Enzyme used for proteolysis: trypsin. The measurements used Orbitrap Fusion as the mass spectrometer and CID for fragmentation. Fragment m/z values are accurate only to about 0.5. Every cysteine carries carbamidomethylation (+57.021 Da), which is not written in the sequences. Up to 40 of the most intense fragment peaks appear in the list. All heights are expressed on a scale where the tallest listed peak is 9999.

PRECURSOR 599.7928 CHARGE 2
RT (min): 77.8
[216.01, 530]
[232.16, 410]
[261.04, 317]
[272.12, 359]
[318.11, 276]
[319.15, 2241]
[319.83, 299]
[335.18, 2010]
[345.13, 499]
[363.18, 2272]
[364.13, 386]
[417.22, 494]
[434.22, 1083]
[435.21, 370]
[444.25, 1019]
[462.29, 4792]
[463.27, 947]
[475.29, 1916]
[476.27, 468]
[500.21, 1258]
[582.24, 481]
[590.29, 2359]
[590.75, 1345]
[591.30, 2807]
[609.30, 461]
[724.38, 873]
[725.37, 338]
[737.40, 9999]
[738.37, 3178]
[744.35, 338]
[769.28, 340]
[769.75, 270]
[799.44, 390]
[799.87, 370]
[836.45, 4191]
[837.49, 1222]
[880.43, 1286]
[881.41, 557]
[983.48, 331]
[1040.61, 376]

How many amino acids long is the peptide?
Residue count: 12.

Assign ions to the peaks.
b3 at 216.01; y2 at 232.16; y3 at 319.15; a4 at 335.18; b4-H2O at 345.13; b4 at 363.18; b4 isotope at 364.13; a5 at 434.22; b5-H2O at 444.25; b5 at 462.29; b5 isotope at 463.27; y5 at 475.29; y5 isotope at 476.27; y6 at 590.29; precursor-H2O++ at 590.75; b6 at 609.30; b7 at 724.38; b7 isotope at 725.37; y7 at 737.40; y7 isotope at 738.37; y8 at 836.45; y8 isotope at 837.49; b9 at 880.43; b9 isotope at 881.41; y9 at 983.48; y10 at 1040.61

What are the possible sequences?
TGGFVFDGVSGR (confidence 0.99)